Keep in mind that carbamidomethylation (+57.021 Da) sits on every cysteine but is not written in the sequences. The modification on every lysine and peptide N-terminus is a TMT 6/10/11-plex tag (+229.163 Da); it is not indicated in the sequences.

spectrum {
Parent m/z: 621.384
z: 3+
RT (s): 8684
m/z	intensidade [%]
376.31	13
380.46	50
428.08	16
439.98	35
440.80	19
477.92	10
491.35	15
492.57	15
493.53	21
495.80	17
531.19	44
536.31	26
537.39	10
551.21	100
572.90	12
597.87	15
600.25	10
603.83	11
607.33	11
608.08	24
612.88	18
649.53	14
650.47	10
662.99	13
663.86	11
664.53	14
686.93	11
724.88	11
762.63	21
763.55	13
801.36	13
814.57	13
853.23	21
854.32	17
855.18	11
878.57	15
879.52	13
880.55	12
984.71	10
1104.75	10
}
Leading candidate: KGDIIDIICK
Confidence: firm, 99%
Theoretical neutral mass: 1861.1315 Da | Explained intensity: 38% | Bond coverage: 7 of 9 | Stretches of unproven order: K1-D3
Peak annotations:
376.31 y1
380.46 b3++
493.53 b5++
495.80 y6++
536.31 y2
537.39 y2 isotope
551.21 b6++
607.33 b7++
649.53 y3
762.63 y4

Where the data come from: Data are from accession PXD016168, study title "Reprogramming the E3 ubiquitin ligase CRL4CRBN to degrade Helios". The sample analysed here came from Homo sapiens. Recorded for this sample: run type: fraction series; strain: Jurkat; material: cells; health: T-cell acute lymphoblastic leukemia cell line; time: 4 hours; tmt channels: vehicle (DMSO) x3, ALV1 1 µM, ALV2 1 µM; fraction: 20. Digestion: trypsin. Fragmentation was carried out by CID, with Orbitrap Fusion Lumos as the instrument. Fragments were measured at unit resolution, so match them within 0.5 m/z.